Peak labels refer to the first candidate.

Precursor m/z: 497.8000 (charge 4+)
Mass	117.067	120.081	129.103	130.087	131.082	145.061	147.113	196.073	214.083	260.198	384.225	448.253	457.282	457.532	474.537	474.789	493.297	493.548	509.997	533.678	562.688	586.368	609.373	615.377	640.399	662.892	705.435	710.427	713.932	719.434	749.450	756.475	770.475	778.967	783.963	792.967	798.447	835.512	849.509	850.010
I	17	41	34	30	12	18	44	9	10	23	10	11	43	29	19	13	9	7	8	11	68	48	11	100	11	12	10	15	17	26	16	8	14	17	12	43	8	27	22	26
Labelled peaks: {"y1": 147.113, "y2": 260.198, "y13(3+)": 509.997, "y14(3+)": 533.678, "y15(3+)": 562.688, "y16(3+)": 586.368, "y17(3+)": 615.377, "b2": 145.061, "y1-18": 129.103, "y1-17": 130.087, "b3-18": 214.083, "a2": 117.067, "p-18(4+)": 493.297, "F immonium": 120.081, "p-18(4+) M+1": 493.548}
ID: GSSASALRPGLRTTILFLK
Assignment confidence: 0.90
Chemical formula: C89H154N26O25
Calculated mass: 1987.1578 Da
Mass error: +6.6 ppm
Intensity explained: 51%
Protein: Ly6/PLAUR domain-containing protein 1 (LYPD1, Q8N2G4)
Location: 115-133
Organism: Homo sapiens
Neutral mass: 1987.171 Da
Order not fixed by the main ion series: G1-S2, L7-F17

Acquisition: Source organism: Homo sapiens. Protease: trypsin. Spectra were acquired by HCD fragmentation.